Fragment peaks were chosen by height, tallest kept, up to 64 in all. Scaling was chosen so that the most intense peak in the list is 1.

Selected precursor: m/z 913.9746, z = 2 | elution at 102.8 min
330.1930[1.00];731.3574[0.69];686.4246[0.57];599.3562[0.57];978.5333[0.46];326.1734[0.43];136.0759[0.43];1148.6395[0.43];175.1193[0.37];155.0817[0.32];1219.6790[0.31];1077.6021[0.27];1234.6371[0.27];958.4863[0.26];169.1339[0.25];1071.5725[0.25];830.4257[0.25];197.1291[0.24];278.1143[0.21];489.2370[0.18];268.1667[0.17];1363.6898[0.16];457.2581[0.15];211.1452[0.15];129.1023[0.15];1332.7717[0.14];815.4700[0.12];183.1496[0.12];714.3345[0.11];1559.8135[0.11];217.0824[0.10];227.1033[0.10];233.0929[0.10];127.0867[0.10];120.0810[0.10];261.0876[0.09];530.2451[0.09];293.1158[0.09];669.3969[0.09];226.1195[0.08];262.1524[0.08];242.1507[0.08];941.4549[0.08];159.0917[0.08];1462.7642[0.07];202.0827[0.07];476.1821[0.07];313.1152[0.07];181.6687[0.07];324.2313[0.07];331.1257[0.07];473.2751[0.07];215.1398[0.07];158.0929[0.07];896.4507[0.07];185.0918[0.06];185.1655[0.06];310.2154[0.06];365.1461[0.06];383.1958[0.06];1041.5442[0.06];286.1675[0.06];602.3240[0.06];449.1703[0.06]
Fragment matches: 175.1193 is y1 +R, 731.3574 is y7, 830.4257 is y8 +V, 958.4863 is y9 +Q, 1071.5725 is y10 +L, 1234.6371 is y11 +Y, 1363.6898 is y12 +E, 1462.7642 is y13 +V, 1559.8135 is y14 +P, 155.0817 is b2 +PG, 268.1667 is b3 +L, 158.0929 is y1-NH3, 530.2451 is y5-NH3, 714.3345 is y7-NH3, 941.4549 is y9-NH3, 127.0867 is a2, 310.2154 is int LPV, 326.1734 is int PVE, 489.2370 is int PVEY, 602.3240 is int PVEYL, 136.0759 is imm(Y)
Assignment: PGLPVEYLQVPSPSMGR (0.99)
Formula: C82H131N21O24S | Precursor mass error: -2.7 ppm | Share of listed intensity explained: 39% | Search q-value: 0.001 | Precursor neutral mass: 1825.935 Da
Further peaks fit a co-eluting peptide: YNSELAAVYEPLLTSR (2+, m/z 913.47): 262.1524 is y2, 278.1143 is b2, 365.1461 is b3, 686.4246 is y6, 815.4700 is y7, 978.5333 is y8, 1077.6021 is y9, 1148.6395 is y10, 1219.6790 is y11, 1332.7717 is y12

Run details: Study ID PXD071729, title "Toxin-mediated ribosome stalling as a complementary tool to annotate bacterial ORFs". The material is from Mycobacterium tuberculosis H37Rv. enzyme=trypsin. MS/MS acquired on Orbitrap Eclipse.